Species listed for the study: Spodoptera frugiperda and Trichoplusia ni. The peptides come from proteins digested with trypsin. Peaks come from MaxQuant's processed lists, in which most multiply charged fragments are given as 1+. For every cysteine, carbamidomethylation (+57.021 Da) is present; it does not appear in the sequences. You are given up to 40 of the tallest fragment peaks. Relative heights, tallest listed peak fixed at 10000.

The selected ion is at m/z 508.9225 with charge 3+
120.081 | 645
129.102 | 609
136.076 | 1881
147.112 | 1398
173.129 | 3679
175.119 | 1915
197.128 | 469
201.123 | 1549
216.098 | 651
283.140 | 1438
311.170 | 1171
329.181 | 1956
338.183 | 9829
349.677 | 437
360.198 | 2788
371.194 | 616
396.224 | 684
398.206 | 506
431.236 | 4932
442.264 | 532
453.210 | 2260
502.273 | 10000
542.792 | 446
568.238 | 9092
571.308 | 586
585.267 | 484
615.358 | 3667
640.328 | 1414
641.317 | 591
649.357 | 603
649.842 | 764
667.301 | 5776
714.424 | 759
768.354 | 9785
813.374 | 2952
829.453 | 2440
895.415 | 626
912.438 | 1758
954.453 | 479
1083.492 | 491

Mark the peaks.
- imm Y, 136.076
- a2, 173.129
- y1, 175.119
- b2, 201.123
- internal SQ, 216.098
- b3-H2O, 311.170
- b3, 329.181
- y2, 338.183
- internal QLE, 371.194
- b4, 442.264
- y3, 453.210
- y4, 568.238
- b5, 571.308
- b6-H2O, 640.328
- b6-NH3, 641.317
- y5, 667.301
- y6, 768.354
- y8, 954.453
- y9, 1083.492

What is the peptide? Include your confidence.
LSQLESVTVDDYR, probability 99%

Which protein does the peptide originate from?
Vacuolar protein sorting-associated protein 35 (LOC113494390, A0A7E5VJJ9, Trichoplusia ni), residues 241 to 253.